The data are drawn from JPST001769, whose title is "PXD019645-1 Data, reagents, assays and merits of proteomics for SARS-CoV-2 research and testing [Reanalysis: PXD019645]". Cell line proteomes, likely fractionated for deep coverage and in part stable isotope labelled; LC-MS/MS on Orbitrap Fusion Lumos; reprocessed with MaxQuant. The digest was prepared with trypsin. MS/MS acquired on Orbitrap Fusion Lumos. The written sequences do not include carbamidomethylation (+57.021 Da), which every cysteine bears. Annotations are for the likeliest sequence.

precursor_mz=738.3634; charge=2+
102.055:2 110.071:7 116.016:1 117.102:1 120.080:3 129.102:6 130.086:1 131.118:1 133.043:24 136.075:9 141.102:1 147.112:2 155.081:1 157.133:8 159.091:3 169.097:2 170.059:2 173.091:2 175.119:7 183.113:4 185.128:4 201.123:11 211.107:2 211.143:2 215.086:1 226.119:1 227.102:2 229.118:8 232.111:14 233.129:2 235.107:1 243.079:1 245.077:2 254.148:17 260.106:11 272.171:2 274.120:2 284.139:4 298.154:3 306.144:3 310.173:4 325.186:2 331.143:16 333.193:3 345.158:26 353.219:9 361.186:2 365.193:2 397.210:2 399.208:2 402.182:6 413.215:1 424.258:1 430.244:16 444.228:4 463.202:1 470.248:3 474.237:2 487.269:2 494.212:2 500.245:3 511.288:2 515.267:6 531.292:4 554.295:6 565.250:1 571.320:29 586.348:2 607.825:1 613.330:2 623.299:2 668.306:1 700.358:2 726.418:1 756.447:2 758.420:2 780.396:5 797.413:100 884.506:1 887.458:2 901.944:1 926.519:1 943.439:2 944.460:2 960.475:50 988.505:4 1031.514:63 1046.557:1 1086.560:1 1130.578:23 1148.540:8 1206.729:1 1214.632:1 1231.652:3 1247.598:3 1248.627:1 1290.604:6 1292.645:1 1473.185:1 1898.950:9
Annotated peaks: 147.112: y1 +K, 333.193: y2 +W, 430.244: y3 +P, 531.292: y4 +T, 758.420: y6 +NL, 887.458: y7 +E, 988.505: y8 +T, 1148.540: y9 +C, 1247.598: y10 +V, 229.118: b2 +EV, 129.102: y1-H2O, 130.086: y1-NH3, 413.215: y3-NH3, 211.107: b2-H2O, 310.173: b3-H2O, 102.055: a1, 201.123: a2, 133.043: imm C(cam), 159.091: imm W
Putative IDs: {"EVVCTENLTPWK": "highly likely, 90%"}
Formula: C65H102N16O21S
Error: -0.2 ppm
Explained intensity: 17%
Backbone bonds with an ion: 9 of 11
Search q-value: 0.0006
Precursor neutral mass: 1474.712 Da
Order taken from the database: E1-V2, N7-L8
Probably co-isolated: EADEYLDKYCSLLISHEK (3+, m/z 738.35): 500.245: y4, 613.330: y5, 726.418: y6, 1086.560: y9